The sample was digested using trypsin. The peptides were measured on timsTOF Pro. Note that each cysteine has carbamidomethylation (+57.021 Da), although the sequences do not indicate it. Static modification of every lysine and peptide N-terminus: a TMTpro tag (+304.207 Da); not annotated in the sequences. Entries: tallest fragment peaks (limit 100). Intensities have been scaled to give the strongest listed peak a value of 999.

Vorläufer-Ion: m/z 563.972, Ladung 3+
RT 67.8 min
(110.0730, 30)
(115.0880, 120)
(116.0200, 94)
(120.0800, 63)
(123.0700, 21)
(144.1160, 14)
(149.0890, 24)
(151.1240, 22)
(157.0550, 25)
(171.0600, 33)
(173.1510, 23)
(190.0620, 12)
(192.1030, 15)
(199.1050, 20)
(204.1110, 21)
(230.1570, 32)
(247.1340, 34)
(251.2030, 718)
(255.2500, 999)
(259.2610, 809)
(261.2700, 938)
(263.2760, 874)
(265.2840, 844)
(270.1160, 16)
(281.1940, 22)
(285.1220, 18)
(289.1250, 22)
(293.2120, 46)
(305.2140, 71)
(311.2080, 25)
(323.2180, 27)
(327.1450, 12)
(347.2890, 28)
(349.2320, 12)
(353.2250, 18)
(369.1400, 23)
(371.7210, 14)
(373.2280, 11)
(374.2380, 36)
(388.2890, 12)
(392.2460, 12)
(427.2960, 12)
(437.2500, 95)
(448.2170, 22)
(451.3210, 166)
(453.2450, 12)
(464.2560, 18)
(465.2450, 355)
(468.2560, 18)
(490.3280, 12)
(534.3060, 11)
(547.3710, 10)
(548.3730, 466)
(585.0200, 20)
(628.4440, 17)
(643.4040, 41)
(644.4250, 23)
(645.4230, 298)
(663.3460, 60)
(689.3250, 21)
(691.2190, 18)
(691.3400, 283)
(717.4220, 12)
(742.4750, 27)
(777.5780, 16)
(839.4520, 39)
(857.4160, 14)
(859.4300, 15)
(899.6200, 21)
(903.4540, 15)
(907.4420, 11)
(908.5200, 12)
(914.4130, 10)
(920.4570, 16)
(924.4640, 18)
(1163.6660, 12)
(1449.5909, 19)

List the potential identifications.
CPEPCPPPK, 99%

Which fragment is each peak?
tag ion at 305.2140, y3^2+ at 323.2180, a1 at 437.2500, y1 at 451.3210, b1 at 465.2450, a2 at 534.3060, y2 at 548.3730, y3 at 645.4230, a3 at 663.3460, b3 at 691.3400, y4 at 742.4750

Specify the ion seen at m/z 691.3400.
That peak, m/z 691.3400, is b3: the first 3 residues (CPE), charge 1+.

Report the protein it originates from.
Small proline-rich protein 2H isoform X2 (LOC100754646, A0A9J7F751), residues 23 to 31; it is shared, with other genes numbering 9.

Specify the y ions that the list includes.
y1, y2, y3 and y4.